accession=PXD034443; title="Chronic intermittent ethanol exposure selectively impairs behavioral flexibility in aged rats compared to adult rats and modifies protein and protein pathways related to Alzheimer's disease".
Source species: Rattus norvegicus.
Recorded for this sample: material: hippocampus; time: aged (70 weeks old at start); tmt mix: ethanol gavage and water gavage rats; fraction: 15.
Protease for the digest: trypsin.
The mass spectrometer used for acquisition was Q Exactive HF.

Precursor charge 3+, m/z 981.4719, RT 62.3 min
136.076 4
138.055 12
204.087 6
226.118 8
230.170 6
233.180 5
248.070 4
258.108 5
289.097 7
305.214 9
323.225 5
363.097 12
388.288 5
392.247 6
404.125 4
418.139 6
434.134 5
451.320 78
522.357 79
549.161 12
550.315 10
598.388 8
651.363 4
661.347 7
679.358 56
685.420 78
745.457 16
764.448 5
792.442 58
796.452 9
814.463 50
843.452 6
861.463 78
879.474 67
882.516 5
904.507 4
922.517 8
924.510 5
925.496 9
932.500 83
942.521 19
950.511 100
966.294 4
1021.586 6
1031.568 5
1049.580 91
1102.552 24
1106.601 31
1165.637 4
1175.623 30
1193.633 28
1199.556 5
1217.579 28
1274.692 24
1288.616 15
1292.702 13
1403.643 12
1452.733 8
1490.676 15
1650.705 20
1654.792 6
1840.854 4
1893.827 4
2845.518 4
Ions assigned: 950.511 [b7] | 1049.580 [b8] | 932.500 [b7-H2O] | 522.357 [y2] | 861.463 [b6-H2O] | 685.420 [y3] | 451.320 [y1] | 879.474 [b6] | 792.442 [b5] | 679.358 [b4] | 814.463 [y4] | 1106.601 [b9] | 1175.623 [b10-H2O] | 1217.579 [y7] | 1193.633 [b10] | 1102.552 [y6] | 1274.692 [b11-H2O] | 1650.705 [y11] | 942.521 [y5] | 1490.676 [y10] | 1288.616 [y8] | 1292.702 [b11] | 363.097 [internal-C(cam)SD] | 1403.643 [y9] | 550.315 [b3] | 925.496 [y5-NH3] | 796.452 [y4-H2O] | 305.214 [tag ion] | 1452.733 [b12] | 922.517 [a7] | 289.097 [internal-C(cam)Q] | 661.347 [b4-H2O] | 392.247 [b1] | 1021.586 [a8] | 1654.792 [b14] | 418.139 [internal-C(cam)QE] | 764.448 [a5] | 258.108 [internal-QE] | 1031.568 [b8-H2O] | 924.510 [y5-H2O] | 434.134 [internal-C(cam)SDA] | 1165.637 [a10] | 1840.854 [b16] | 1893.827 [y14] | 136.076 [immonium Y] | 248.070 [internal-C(cam)S] | 404.125 [internal-DC(cam)Q] | 651.363 [a4]
Candidate: (tmtpro)-SGTELSAVGSVC(cam)SDADC(cam)QEYAK(tmtpro)
Reliability: near certain, 99%
Close rivals: -
Modified residues: a TMTpro tag on the N-terminus, carbamidomethylation on C12, carbamidomethylation on C17 and a TMTpro tag on K22
Elemental formula: C109[13C]14H198N28[15N]4O46S2
Monoisotopic mass: 2941.3930 Da
Intensity explained: 92%
Cleavages seen: 20 of 21
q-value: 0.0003
Protein: RCR-type E3 ubiquitin transferase (Mycbp2, A0A8I6A2N3)
Position in protein: 4550-4571
Species: Rattus norvegicus
Measured neutral mass: 2941.394 Da
Order not fixed by the main ion series: G2-T3